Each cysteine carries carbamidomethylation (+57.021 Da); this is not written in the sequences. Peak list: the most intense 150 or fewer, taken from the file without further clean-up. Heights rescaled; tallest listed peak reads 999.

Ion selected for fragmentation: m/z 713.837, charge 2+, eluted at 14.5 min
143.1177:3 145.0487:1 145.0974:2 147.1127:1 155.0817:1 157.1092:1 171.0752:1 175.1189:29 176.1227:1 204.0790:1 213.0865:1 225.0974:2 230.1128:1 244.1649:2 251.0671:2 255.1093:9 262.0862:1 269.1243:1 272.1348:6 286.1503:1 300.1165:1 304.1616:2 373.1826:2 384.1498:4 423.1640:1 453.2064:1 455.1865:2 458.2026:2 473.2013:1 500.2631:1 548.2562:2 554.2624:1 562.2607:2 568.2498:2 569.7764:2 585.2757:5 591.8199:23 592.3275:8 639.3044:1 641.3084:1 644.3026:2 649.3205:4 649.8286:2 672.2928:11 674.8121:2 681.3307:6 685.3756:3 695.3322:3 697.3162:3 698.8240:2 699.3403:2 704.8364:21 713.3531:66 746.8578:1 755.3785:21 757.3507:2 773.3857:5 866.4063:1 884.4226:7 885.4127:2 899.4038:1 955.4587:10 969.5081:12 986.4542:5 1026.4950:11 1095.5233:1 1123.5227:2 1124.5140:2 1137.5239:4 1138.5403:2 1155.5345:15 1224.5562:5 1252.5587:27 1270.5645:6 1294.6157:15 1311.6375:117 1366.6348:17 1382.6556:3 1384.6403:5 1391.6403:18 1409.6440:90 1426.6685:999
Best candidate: no confident match
Measured neutral mass: 1425.659 Da

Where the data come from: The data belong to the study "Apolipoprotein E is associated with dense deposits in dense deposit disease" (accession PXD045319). Organism of origin: Homo sapiens. Conditions of this sample: material: laser-microdissected glomeruli (FFPE kidney biopsy); clinical group: C3 glomerulonephritis. Digestion protease: trypsin.